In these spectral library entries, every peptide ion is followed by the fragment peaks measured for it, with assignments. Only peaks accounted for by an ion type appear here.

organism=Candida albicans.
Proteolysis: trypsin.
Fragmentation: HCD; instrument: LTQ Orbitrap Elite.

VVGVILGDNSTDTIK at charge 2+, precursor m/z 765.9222
256.167/100 [b(3)] 950.449/70 [y(9)] 129.103/66 [y(1)-H2O]
171.150/63 [a(2)] 199.145/50 [b(2)] 1063.532/49 [y(10)]
327.241/41 [a(4)] 1176.613/35 [y(11)] 355.236/32 [b(4)]
369.252/27 [VGVI internal] 147.114/26 [y(1)] 270.183/23 [GVI internal]
1332.713/17 [y(13)] 778.394/14 [y(7)] 130.087/13 [y(1)-NH3]
ID confidence: very likely, 90%

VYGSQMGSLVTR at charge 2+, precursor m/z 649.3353
136.076/100 [immonium Y] 235.145/65 [a(2)] 1035.531/61 [y(10)]
632.378/38 [y(6)] 763.417/37 [y(7)] 175.120/21 [y(1)]
263.140/20 [b(2)] 101.072/15 [immonium Q] 891.480/14 [y(8)]
978.511/10 [y(9)] 276.168/10 [y(2)] 320.163/8 [b(3)]
1198.590/8 [y(11)] 575.355/7 [y(5)] 375.239/5 [y(3)]
273.120/5 [GSQ internal] 258.144/5 [GSL internal]
ID confidence: near certain, 99%